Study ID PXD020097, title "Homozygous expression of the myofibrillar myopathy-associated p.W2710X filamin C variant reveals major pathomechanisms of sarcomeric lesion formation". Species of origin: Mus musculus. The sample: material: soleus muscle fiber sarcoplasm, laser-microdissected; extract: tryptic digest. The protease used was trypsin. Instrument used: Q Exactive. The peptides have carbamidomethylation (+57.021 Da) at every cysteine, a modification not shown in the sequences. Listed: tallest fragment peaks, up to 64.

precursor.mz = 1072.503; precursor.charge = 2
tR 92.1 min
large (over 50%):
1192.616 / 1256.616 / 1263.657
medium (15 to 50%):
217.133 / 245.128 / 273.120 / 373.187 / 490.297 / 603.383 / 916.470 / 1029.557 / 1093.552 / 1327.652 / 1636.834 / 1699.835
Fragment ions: 1192.62 (y10-CH4SO); 1263.66 (y11-CH4SO); 1256.62 (y10); 490.30 (y4); 1327.65 (y11); 1093.55 (y9); 373.19 (internal PFQ); 1699.84 (y14); 1029.56 (y9-CH4SO); 916.47 (y8-CH4SO); 603.38 (y5); 273.12 (internal GTN)
First choice: GDGTNPFQAYLDM(ox)DLTLTR (90%)
PTMs: oxidation on M13
Chemical formula: C92H142N24O33S
Intensity explained: 84%
Taxon: Mus musculus
Observed mass: 2142.991 Da
Order taken from the database: G1-N5, P6-Q8, L11-D14, T16-R19